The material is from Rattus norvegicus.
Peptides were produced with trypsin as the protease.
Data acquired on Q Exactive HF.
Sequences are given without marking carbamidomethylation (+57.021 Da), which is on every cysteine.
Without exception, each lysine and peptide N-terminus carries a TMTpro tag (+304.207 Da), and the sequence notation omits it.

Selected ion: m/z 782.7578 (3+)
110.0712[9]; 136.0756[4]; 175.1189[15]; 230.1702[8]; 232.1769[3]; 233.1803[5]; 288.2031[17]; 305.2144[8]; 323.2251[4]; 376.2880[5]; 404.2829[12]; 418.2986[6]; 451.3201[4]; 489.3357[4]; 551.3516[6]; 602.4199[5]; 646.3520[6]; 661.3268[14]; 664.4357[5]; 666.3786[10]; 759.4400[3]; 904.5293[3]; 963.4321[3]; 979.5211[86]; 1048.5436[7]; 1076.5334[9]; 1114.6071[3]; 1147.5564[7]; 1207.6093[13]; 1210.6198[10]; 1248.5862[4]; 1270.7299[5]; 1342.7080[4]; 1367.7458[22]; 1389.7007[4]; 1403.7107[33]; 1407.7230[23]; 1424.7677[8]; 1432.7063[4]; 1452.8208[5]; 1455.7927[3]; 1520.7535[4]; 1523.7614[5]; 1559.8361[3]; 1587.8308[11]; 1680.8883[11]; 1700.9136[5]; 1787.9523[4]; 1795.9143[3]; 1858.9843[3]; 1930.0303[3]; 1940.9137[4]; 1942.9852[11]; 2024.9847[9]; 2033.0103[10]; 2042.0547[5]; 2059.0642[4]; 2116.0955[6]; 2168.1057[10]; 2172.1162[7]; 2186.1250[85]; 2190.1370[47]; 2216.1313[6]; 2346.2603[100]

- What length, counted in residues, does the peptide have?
  16 amino acid residues.

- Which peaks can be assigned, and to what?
  Y immonium 136.0756
y1 175.1189
y2 288.2031
whole tag 305.2144
a1 376.2880
b1 404.2829
b2 551.3516
y6 646.3520
b3 666.3786
y7 759.4400
y9 979.5211
y10 1076.5334
y12 1248.5862
b6 1270.7299
b7 1367.7458
b8 1424.7677
a9 1559.8361
b9 1587.8308
y13 1680.8883
b10 1700.9136
b11 1787.9523
y14 1795.9143
b12 1858.9843
b13 1930.0303
y15 1942.9852
b14-NH3 2042.0547
b14 2059.0642
precursor 2346.2603

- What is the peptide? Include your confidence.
  1) VFDKDGN[Ammonia-loss]GYISAAELR 0.90

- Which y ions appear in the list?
  y1, y2, y6, y7, y9, y10, y12, y13, y14 and y15.

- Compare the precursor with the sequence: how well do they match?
  With a calculated m/z of 782.7577, the error comes to +0.1 ppm.

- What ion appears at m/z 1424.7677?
  It is b8 at m/z 1424.7677: the first 8 residues (VFDKDGNG), charge 1+.

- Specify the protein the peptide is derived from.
  Calmodulin-1 (Calm1, P0DP29), residues 92 to 107; the same sequence is also encoded elsewhere (other genes: 2).